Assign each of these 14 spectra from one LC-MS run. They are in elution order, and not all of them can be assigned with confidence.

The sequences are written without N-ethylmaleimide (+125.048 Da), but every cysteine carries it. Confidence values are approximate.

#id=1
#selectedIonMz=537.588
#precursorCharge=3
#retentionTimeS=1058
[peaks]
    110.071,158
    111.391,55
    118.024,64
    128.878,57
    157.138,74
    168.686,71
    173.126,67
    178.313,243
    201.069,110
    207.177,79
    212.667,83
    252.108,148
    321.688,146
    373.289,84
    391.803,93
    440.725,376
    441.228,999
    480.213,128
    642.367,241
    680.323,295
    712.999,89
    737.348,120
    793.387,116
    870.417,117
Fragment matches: 642.367 y5 | 321.688 y5++ | 870.417 y6 +C | 680.323 y10++ | 737.348 y11++ +N | 252.108 b2 +HN | 110.071 imm H
Candidate sequences:
- HNPYQTCPQNRK, 0.90
Order taken from the database: P3-T6, P8-K12

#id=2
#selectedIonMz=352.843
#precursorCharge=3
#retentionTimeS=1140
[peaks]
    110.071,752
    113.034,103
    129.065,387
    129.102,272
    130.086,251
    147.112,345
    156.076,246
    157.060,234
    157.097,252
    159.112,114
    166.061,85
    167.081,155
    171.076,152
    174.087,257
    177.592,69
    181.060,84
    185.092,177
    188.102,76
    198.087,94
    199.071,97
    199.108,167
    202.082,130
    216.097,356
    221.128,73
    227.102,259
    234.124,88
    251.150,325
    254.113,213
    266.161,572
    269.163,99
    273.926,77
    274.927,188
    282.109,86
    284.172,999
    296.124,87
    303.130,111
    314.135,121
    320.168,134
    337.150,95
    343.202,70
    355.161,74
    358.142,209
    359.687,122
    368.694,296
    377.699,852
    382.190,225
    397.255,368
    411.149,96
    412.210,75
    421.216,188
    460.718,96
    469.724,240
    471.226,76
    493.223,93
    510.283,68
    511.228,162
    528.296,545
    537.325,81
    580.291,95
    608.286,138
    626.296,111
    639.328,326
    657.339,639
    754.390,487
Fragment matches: 147.112 y1 +K | 284.172 y2 +H | 397.255 y3 +I | 528.296 y4 +M | 657.339 y5 +E | 754.390 y6 +P | 377.699 y6++ | 421.216 y7++ +S | 216.097 b2 +TN | 303.130 b3 +S | 129.102 y1-H2O | 130.086 y1-NH3 | 266.161 y2-H2O | 510.283 y4-H2O | 639.328 y5-H2O | 320.168 y5-H2O++ | 368.694 y6-H2O++ | 412.210 y7-H2O++ | 469.724 y8-NH3++ | 198.087 b2-H2O | 199.071 b2-NH3 | 188.102 a2 | 157.097 internal SP-CO | 167.081 internal SP-H2O | 174.087 internal NS-CO | 185.092 internal SP | 199.108 internal PE-CO | 202.082 internal NS | 227.102 internal PE | 251.150 internal IH | 296.124 internal SPE-H2O | 314.135 internal SPE | 358.142 internal PEM | 382.190 internal MIH | 471.226 internal PEMI | 608.286 internal PEMIH | 110.071 imm H
Candidate sequences:
- TNSPEMIHK, 0.99
Order taken from the database: T1-N2

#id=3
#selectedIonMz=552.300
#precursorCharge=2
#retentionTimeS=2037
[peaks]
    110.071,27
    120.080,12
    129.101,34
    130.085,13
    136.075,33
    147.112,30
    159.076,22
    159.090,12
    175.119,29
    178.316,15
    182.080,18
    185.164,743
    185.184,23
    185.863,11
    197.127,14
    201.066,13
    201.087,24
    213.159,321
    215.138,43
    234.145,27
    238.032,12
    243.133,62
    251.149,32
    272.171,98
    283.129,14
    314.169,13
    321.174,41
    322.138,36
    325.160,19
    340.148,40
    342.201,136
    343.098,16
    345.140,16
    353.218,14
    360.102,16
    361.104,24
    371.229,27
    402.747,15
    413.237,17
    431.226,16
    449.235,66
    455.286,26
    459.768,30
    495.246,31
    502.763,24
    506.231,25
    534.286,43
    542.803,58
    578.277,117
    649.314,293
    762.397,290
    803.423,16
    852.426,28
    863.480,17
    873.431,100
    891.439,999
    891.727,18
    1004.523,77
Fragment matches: 147.112 y1 +K | 234.145 y2 +S | 321.174 y3 +S | 449.235 y4 +Q | 578.277 y5 +E | 649.314 y6 +A | 325.160 y6++ | 762.397 y7 +L | 891.439 y8 +E | 1004.523 y9 +I | 502.763 y9++ | 213.159 b2 +VI | 342.201 b3 +E | 455.286 b4 +L | 129.101 y1-H2O | 130.085 y1-NH3 | 431.226 y4-H2O | 873.431 y8-H2O | 185.164 a2 | 201.087 internal AE | 215.138 internal IE-CO | 243.133 internal IE | 314.169 internal ELA | 345.140 internal EQS
Candidate sequences:
- VIELAEQSSK, 0.99
Order taken from the database: none

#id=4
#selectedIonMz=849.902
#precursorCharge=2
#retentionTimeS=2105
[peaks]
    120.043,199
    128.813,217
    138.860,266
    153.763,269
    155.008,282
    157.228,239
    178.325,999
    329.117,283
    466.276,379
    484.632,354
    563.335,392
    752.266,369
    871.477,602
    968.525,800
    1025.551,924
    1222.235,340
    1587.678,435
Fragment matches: 466.276 y4 | 563.335 y5 +P | 871.477 y9 | 968.525 y10 +P | 1025.551 y11 +G
Candidate sequences:
- WGGGGGSDGPPPGGPPPPR, 0.90
Order taken from the database: W1-D8, P11-G14, P16-R19

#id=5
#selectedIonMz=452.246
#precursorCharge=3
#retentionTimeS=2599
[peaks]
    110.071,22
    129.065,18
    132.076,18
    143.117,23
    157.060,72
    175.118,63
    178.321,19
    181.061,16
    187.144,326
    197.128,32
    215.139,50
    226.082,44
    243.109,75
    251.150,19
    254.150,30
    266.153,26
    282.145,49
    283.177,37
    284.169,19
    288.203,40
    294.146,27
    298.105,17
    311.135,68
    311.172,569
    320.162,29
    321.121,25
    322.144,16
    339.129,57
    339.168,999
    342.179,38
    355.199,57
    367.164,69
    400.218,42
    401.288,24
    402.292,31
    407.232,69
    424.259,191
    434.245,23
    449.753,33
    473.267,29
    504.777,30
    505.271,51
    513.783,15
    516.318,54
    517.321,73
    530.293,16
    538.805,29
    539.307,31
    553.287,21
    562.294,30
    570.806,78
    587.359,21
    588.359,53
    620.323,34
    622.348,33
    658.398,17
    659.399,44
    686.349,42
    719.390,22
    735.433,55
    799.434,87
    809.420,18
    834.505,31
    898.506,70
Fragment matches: 175.118 y1 +R | 288.203 y2 +I | 539.307 y4 +NH | 686.349 y5 +M(ox) | 799.434 y6 +L | 400.218 y6++ | 898.506 y7 +V | 449.753 y7++ | 513.783 y8++ +Q | 570.806 y9++ +N | 215.139 b2 +TL | 622.348 y5-CH4SO | 735.433 y6-CH4SO | 834.505 y7-CH4SO | 505.271 y8-NH3++ | 538.805 y9-CH4SO++ | 562.294 y9-NH3++ | 197.128 b2-H2O | 311.172 b3-H2O | 187.144 a2 | 342.179 internal NQV | 110.071 imm H
Candidate sequences:
- TLNQVLM(ox)NHIR, 0.99
Order taken from the database: T1-L2, N8-H9

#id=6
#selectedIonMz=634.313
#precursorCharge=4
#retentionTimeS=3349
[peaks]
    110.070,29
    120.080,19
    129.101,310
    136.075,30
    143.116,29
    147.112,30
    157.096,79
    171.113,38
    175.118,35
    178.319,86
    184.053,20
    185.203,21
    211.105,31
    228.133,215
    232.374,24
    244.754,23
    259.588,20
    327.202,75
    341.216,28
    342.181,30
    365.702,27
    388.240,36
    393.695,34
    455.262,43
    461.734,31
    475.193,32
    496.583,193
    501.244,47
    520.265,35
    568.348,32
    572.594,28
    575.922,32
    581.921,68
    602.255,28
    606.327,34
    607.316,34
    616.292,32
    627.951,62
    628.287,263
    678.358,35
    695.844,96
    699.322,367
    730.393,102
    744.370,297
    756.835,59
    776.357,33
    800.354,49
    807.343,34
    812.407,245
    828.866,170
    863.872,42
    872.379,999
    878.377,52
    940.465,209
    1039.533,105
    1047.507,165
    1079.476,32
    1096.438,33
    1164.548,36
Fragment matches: 175.118 y1 +R | 501.244 y4 +PND | 695.844 y14++ | 744.370 y15++ +P | 496.583 y15+++ | 730.393 b7 | 365.702 b7++ | 1047.507 b10 +MAD | 940.465 b20-NH3++ | 228.133 internal AGV | 110.070 imm H | 120.080 imm F
Candidate sequences:
- ARNVFAAMADPPAGVASVGNHPNDR, 0.60
- other, 0.40

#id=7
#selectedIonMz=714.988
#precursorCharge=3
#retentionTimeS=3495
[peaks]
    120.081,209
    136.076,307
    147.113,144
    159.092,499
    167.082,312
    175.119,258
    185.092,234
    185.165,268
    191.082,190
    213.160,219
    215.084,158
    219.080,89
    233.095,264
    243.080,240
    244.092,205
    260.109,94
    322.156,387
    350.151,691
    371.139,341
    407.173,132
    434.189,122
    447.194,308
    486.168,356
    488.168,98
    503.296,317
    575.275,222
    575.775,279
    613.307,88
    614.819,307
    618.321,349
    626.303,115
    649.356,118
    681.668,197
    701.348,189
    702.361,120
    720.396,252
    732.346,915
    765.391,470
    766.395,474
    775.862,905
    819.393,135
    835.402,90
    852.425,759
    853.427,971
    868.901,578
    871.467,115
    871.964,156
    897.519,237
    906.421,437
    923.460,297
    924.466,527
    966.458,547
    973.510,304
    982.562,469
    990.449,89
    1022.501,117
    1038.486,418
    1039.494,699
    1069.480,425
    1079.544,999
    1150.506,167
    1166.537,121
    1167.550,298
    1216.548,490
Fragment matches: 147.113 y1 +K | 973.510 y10 | 626.303 y12++ +YD | 732.346 y14++ +PD | 775.862 y15++ +S | 868.901 y16++ +W | 990.449 y18++ +GW | 407.173 b3 +YGW | 136.076 imm Y | 159.092 imm W
Candidate sequences:
- YGWWSPDYDPSRPSASGSK, 0.90
Organism: Rhodotorula toruloides
Order taken from the database: G2-W3, P6-D7, Y8-D9, P10-S18

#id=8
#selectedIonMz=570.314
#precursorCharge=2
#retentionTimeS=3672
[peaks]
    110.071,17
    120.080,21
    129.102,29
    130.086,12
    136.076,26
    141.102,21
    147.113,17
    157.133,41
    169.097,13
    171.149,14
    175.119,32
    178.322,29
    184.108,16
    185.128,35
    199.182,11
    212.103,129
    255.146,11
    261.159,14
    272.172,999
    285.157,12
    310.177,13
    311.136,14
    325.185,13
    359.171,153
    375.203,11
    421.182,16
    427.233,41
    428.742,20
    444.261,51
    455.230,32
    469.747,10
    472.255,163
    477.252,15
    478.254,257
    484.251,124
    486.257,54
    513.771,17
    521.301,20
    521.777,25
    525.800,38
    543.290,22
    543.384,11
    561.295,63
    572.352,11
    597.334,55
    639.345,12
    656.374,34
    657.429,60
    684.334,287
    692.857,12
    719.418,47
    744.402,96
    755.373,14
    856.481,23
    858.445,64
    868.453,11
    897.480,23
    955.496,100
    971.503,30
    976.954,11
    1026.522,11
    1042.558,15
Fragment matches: 175.119 y1 +R | 272.172 y2 +P | 484.251 y4 +PD | 597.334 y5 +L | 744.402 y6 +F | 858.445 y7 +N | 955.496 y8 +P | 478.254 y8++ | 513.771 y9++ +A | 185.128 b2 +LA | 543.290 b5 +PNF | 656.374 b6 +L | 868.453 b8 +PD | 255.146 y2-NH3 | 639.345 b6-NH3 | 157.133 a2 | 141.102 internal AP-CO | 169.097 internal AP | 184.108 internal PN-CO | 212.103 internal PN | 261.159 internal FL | 359.171 internal PNF | 375.203 internal NFL | 472.255 internal PNFL | 684.334 internal PNFLPD | 120.080 imm F
Candidate sequences:
- LAPNFLPDPR, 0.99
Order taken from the database: P7-D8

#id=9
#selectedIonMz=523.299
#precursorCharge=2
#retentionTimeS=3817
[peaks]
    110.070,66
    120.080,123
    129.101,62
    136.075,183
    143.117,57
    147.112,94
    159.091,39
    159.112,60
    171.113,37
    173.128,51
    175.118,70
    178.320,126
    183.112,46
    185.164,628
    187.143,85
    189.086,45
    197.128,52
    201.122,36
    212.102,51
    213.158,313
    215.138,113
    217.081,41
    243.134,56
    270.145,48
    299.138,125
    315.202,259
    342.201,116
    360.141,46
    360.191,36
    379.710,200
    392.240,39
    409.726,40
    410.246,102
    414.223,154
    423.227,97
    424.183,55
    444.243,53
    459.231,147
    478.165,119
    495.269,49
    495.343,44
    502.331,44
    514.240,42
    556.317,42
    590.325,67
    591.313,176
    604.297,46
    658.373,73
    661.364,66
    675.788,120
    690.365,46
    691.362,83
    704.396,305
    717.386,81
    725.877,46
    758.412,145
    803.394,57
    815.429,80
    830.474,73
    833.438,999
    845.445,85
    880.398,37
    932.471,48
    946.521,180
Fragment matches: 147.112 y1 +K | 315.202 y3 +PA | 444.243 y4 +E | 591.313 y5 +F | 704.396 y6 +I | 833.438 y7 +E | 946.521 y8 +L | 213.158 b2 +VL | 342.201 b3 +E | 129.101 y1-H2O | 201.122 y2-NH3 | 815.429 y7-H2O | 185.164 a2 | 215.138 internal LE-CO | 243.134 internal LE | 120.080 imm F
Candidate sequences:
- VLEIFEPAK, 0.99
Order taken from the database: P7-A8

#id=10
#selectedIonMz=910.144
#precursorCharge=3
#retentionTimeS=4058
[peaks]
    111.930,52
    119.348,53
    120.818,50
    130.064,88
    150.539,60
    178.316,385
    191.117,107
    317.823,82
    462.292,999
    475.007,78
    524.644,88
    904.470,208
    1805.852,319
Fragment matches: 462.292 y8++ | 1805.852 b17 | 904.470 parent-NH3+++
Candidate sequences:
- RQEAEALATYGMLAGQDPTIAPLRR, 0.60
- other, 0.40

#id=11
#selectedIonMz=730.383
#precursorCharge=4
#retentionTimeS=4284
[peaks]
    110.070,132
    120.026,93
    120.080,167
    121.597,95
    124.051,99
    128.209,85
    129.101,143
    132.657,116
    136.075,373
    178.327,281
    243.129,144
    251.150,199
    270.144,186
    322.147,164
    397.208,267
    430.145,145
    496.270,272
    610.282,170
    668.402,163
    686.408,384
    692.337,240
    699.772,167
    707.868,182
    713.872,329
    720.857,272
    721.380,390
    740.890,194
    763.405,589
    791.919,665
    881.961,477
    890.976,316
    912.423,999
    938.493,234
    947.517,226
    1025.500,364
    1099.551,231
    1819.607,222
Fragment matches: 692.337 y7 | 912.423 y9 +GY | 1025.500 y10 +I | 251.150 b2 +IH | 713.872 b14++ | 763.405 b15++ +V | 791.919 b16++ +G | 890.976 b18++ +PT | 947.517 b19++ +L | 129.101 y1-H2O | 881.961 b18-H2O++ | 938.493 b19-H2O++ | 110.070 imm H | 136.075 imm Y
Candidate sequences:
- IHATEGGIRGLYTGVGPTLIGYSMQGAAK, 0.90
Order taken from the database: I1-H2, A3-G14, P17-T18, G21-Y22, S23-K29

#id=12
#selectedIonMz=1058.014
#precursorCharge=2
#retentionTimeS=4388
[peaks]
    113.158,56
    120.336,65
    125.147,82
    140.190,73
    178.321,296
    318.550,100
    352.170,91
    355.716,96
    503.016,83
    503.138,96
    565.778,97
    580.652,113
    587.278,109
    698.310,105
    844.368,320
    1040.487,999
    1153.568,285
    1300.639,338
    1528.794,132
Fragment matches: 844.368 y8 | 1040.487 y10 +PV | 1153.568 y11 +I | 1300.639 y12 +F | 587.278 b6 | 698.310 b7-H2O
Candidate sequences:
- STANNVEVFIPVPDDADSPK, 0.90
Order taken from the database: S1-V6, E7-V8, P11-V12, P13-K20

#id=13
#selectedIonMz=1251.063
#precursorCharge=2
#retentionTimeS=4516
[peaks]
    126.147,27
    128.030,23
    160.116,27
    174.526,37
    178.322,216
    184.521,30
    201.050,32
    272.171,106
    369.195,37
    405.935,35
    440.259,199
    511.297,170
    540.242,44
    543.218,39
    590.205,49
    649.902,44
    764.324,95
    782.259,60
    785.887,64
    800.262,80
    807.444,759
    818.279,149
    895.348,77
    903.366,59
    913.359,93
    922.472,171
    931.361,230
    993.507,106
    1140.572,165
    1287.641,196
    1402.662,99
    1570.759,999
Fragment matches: 272.171 y2 +PR | 440.259 y4 +PA | 511.297 y5 +A | 807.444 y8 +PAQ | 922.472 y9 +D | 993.507 y10 +A | 1140.572 y11 +F | 1287.641 y12 +F | 1402.662 y13 +D | 1570.759 y15 +PA | 785.887 y15++ | 818.279 b9 | 931.361 b10 +L | 800.262 b9-H2O | 913.359 b10-H2O | 903.366 a10
Candidate sequences:
- EEDESGGGGLPADFFADPAQAPAPR, 0.99
Organism: Rhodotorula toruloides
Order taken from the database: E1-G9, P11-A12, P18-Q20, P22-A23, P24-R25

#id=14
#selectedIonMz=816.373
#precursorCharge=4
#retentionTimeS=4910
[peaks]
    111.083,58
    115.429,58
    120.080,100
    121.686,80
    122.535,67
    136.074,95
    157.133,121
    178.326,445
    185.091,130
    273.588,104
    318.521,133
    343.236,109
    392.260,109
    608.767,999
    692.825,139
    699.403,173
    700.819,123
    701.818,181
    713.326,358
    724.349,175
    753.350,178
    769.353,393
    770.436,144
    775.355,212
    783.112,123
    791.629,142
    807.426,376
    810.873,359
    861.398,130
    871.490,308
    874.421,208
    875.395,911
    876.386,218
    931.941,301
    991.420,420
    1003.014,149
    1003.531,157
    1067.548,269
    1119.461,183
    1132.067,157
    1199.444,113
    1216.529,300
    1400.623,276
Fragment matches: 713.326 y5 | 876.386 y6 +Y | 991.420 y7 +D | 1119.461 y8 +Q | 1216.529 y9 +P | 608.767 y9++ | 1400.623 y11 +PS | 700.819 y11++ | 701.818 b12++ | 775.355 b13++ +F | 810.873 b14++ +A | 875.395 b15++ +E | 931.941 b16++ +L | 692.825 b12-H2O++ | 185.091 a2 | 120.080 imm F | 136.074 imm Y
Candidate sequences:
- DPHDSSRPLYYAFAELPSPQDYPDYYR, 0.90
Order taken from the database: D1-A12, P17-S18, P23-R27

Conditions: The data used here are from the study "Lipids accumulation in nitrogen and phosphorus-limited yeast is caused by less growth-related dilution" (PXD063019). The study's record names Yarrowia lipolytica and Rhodotorula toruloides. Experimental condition: strain: IFO0880; material: cells; method: label-free data-dependent acquisition, Orbitrap Fusion Lumos. Digestion enzyme: trypsin. The fragments were produced by HCD.